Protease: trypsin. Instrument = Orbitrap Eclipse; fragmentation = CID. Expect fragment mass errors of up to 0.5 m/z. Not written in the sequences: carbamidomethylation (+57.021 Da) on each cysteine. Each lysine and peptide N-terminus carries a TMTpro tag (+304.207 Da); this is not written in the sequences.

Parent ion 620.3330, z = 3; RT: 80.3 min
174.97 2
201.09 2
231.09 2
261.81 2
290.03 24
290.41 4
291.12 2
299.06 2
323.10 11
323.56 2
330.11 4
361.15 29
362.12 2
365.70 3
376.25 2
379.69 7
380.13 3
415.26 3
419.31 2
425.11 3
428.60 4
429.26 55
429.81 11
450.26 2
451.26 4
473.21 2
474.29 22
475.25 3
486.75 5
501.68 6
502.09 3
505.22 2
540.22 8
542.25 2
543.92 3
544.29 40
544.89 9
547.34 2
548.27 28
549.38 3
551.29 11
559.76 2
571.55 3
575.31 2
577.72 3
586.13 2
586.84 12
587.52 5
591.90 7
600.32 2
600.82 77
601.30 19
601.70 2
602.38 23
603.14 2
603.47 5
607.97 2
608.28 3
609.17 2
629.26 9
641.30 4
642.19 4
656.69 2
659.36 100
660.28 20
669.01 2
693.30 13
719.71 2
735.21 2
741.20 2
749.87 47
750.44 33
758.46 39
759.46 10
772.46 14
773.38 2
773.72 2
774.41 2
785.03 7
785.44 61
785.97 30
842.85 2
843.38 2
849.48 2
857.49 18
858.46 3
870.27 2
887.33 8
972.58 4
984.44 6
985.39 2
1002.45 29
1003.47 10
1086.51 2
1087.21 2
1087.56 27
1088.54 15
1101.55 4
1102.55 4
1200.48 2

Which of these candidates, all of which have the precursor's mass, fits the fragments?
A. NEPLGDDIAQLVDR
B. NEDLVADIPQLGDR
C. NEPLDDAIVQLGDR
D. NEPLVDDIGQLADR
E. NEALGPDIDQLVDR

Choose D, NEPLVDDIGQLADR. Count the b and y ions that match: 10 for A, 8 for B, 10 for C, 22 for D and 8 for E.

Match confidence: 99%
Explained peaks: y6 (659.36), b8^2+ (600.82), b12^2+ (785.44), b5^2+ (429.26), b11^2+ (749.87), b7^2+ (544.29), b4 (758.46), y9 (1002.45), y3 (361.15), b2 (548.27), b7 (1087.56), y2 (290.03), y5 (602.38), y4 (474.29), y6 isotope (660.28), b5 (857.49), b7 isotope (1088.54), y7 (772.46), b10^2+ (693.30), y10^2+ (551.29), b4 isotope (759.46), y9 isotope (1003.47), b9^2+ (629.26), y8 (887.33), y9^2+ (501.68), y9-H2O (984.44), y10 (1101.55), y6-H2O (641.30), b6 (972.58), b2 isotope (549.38), b5 isotope (858.46), y4 isotope (475.25), y3 isotope (362.12), b1 (419.31), y7 isotope (773.38), y9-H2O isotope (985.39)